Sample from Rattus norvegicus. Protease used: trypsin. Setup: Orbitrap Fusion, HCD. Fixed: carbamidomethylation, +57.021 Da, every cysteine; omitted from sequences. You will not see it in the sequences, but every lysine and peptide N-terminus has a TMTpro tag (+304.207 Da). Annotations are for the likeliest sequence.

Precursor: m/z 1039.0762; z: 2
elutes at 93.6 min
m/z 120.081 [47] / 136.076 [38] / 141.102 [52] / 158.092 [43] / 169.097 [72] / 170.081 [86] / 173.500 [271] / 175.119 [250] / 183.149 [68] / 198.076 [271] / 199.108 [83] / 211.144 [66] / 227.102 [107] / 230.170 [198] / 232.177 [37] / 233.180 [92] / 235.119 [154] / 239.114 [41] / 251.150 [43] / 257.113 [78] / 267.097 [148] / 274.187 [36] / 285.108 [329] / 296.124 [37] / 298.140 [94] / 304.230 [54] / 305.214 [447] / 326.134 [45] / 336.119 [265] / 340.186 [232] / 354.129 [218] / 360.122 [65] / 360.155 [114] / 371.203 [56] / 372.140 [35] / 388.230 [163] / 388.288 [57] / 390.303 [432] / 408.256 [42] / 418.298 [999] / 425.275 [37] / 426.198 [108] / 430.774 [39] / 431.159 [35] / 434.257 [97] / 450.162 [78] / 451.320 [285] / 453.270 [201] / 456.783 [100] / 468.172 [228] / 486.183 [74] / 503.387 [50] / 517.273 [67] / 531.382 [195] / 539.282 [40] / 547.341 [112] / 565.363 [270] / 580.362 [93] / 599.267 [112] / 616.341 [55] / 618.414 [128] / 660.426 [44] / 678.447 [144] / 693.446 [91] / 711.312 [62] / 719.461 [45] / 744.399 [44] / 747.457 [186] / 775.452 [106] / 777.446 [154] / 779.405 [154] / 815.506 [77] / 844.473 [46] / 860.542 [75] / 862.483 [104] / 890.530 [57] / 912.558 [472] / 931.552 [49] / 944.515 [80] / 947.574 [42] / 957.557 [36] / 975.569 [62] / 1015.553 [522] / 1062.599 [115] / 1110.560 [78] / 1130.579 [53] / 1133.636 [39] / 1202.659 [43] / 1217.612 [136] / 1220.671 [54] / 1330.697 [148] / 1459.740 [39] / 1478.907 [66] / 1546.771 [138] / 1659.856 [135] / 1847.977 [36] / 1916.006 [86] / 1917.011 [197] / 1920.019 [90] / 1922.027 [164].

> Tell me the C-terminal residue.
It is arginine (R).

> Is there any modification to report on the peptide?
Nope.

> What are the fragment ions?
175.119 (y1) | 274.187 (y2) | 388.230 (y3) | 517.273 (y4) | 616.341 (y5) | 744.399 (y6) | 944.515 (y8) | 1015.553 (y9) | 1130.579 (y10) | 1217.612 (y11) | 1330.697 (y12) | 1459.740 (y13) | 1546.771 (y14) | 1659.856 (y15) | 418.298 (b1) | 531.382 (b2) | 618.414 (b3) | 747.457 (b4) | 860.542 (b5) | 947.574 (b6) | 1062.599 (b7) | 1133.636 (b8) | 1220.671 (b9) | 158.092 (y1-NH3) | 371.203 (y3-NH3) | 1202.659 (b9-H2O) | 390.303 (a1) | 503.387 (a2) | 719.461 (a4) | 305.214 (tag ion)

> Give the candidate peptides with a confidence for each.
LLSELSDASIQVENVR
Assignment confidence: 99%